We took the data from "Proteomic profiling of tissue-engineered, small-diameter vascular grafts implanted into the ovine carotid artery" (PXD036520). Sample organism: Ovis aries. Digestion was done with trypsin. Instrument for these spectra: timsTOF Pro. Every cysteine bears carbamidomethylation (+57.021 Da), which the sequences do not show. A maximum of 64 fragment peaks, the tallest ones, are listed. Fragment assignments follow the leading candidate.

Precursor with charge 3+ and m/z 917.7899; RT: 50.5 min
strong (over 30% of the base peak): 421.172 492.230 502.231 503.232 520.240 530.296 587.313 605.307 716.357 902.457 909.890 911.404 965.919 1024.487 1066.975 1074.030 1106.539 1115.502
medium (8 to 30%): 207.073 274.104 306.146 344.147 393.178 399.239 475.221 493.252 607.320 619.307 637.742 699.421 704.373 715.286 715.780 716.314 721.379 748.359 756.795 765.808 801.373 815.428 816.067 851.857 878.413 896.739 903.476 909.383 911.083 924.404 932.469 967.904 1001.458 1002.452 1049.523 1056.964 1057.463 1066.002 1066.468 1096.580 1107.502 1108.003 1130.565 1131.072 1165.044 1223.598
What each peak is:
- y6, 699.421
- y12(2+), 721.379
- y17(2+), 1024.487
- y18(2+), 1074.030
- y19(2+), 1130.565
- y20(2+), 1223.598
- y20(3+), 816.067
- b1, 207.073
- b2, 306.146
- b3, 492.230
- b4, 605.307
- b5, 704.373
- b8-H2O, 1106.539
- b8-NH3, 1107.502
- b17-NH3(2+), 1066.975
- internal VWL, 399.239
- internal YEQ, 421.172
- internal VYEQ, 520.240
- y19(2+) isotope, 1131.072
Best candidate: (carb)-YVWLVYEQEGPLKCDEPILSNR
Match confidence: weak, 40%
Other contenders: nothing close
Measured neutral mass: 2750.348 Da